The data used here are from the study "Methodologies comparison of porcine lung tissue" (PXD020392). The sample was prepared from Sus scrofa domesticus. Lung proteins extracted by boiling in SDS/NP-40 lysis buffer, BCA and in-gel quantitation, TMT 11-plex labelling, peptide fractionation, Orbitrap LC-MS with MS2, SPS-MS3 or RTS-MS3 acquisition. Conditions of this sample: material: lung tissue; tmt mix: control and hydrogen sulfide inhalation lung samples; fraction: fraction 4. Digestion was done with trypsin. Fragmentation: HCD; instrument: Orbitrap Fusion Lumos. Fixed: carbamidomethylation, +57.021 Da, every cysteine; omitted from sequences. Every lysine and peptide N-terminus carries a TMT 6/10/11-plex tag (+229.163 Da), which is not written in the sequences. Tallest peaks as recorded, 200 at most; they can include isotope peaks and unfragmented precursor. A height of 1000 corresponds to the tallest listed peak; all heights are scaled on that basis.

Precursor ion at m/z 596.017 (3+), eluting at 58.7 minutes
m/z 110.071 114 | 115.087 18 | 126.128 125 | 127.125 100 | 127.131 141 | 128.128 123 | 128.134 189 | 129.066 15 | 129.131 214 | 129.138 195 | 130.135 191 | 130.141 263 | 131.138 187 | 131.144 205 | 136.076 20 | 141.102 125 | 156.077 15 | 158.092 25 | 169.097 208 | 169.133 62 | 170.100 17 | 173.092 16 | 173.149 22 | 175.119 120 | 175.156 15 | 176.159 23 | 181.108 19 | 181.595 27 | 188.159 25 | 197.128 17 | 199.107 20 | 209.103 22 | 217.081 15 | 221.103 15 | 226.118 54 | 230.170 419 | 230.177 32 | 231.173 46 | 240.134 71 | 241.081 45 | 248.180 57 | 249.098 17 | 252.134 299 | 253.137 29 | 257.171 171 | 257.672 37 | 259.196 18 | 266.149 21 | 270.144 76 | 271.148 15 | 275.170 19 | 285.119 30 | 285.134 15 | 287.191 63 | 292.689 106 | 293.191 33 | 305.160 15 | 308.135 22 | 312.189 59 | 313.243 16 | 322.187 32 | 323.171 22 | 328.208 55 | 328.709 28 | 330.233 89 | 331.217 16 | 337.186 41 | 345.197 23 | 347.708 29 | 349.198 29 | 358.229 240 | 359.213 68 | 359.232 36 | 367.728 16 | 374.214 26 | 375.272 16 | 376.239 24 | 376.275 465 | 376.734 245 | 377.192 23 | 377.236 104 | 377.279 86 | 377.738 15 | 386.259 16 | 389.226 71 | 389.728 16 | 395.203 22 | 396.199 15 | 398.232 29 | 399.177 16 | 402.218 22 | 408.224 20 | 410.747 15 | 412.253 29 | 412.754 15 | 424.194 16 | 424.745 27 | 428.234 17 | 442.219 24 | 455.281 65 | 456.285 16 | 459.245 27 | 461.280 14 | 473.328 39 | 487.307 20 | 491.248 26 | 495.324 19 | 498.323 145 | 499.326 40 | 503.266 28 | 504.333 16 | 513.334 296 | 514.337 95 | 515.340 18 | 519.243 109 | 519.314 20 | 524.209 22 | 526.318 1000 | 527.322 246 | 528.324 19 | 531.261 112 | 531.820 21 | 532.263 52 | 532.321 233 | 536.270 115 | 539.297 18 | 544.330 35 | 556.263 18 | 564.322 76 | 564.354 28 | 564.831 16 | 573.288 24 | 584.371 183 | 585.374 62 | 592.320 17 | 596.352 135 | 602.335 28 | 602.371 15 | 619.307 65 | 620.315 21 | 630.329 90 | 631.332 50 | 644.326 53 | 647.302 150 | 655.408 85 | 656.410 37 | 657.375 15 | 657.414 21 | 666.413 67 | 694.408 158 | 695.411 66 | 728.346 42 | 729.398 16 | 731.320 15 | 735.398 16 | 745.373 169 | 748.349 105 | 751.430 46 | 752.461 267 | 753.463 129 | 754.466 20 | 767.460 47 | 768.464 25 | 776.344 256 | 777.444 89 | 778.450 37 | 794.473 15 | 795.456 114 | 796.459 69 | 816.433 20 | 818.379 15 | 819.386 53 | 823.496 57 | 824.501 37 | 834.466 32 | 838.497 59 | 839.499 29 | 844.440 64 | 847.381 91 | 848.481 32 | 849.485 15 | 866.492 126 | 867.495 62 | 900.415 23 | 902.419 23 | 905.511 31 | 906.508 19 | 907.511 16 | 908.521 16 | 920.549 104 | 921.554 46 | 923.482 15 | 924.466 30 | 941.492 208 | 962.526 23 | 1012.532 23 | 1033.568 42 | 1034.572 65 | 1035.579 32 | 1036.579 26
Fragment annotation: y1 +K = 376.275, y2 +H = 513.334, y2(2+) = 257.171, y3 +A = 584.371, y3(2+) = 292.689, y4 +A = 655.408, y4(2+) = 328.208, y5 +P = 752.461, y5(2+) = 376.734, y6 +A = 823.496, y6(2+) = 412.253, y7 +P = 920.549, b1 +G = 287.191, b2 +A = 358.229, b3 +P = 455.281, b4 +A = 526.318, b6 +PA = 694.408, b7 +T = 795.456, b8 +A = 866.492, y2-H2O = 495.324, y12-H2O(2+) = 657.375, b7-H2O = 777.444, b8-H2O = 848.481, a1 = 259.196, a2 = 330.233, a4 = 498.323, a6 = 666.413, a7 = 767.460, a8 = 838.497, int AP-CO = 141.102, int AP = 169.097, int AT = 173.092, int AH-CO = 181.108, int AH = 209.103, int APA = 240.134, int PAT-H2O = 252.134, int PAP = 266.149, int PAT = 270.144, int APAP = 337.186, int PAAH = 377.192, int PAPAA = 408.224, imm. H = 110.071, tag ion = 230.170, reporter = 126.128, reporter = 127.125, reporter = 127.131, reporter = 128.128, reporter = 128.134, reporter = 129.131, reporter = 129.138, reporter = 130.135, reporter = 130.141, reporter = 131.138, reporter = 131.144, int AP+i = 170.100, tag ion+i = 231.173, int PAT-H2O+i = 253.137, y2(2+)+i = 257.672, int PAT+i = 271.148, y3(2+)+i = 293.191, y4(2+)+i = 328.709, b2+i = 359.232, y5(2+)+i = 377.236, y5(2+)+2i = 377.738, y6(2+)+i = 412.754, b3+i = 456.285, a4+i = 499.326, y2+i = 514.337, y2+2i = 515.340, b4+i = 527.322, b4+2i = 528.324, y3+i = 585.374, y4+i = 656.410, y4+2i = 657.414, b6+i = 695.411, y5+i = 753.463, y5+2i = 754.466, a7+i = 768.464, b7-H2O+i = 778.450, b7+i = 796.459, y6+i = 824.501, a8+i = 839.499, b8-H2O+i = 849.485, b8+i = 867.495, y7+i = 921.554
Interpretation: GAPAPATAPAPAAHK (near certain, 99%)
Molecular formula: C75[13C]8H134N20[15N]2O21 | Theoretical neutral mass: 1785.0303 Da | Matched intensity: 66% | Bond coverage: 13 of 14 | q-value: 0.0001 | Measured neutral mass: 1785.029 Da | Residues whose order the peaks leave open: P5-A6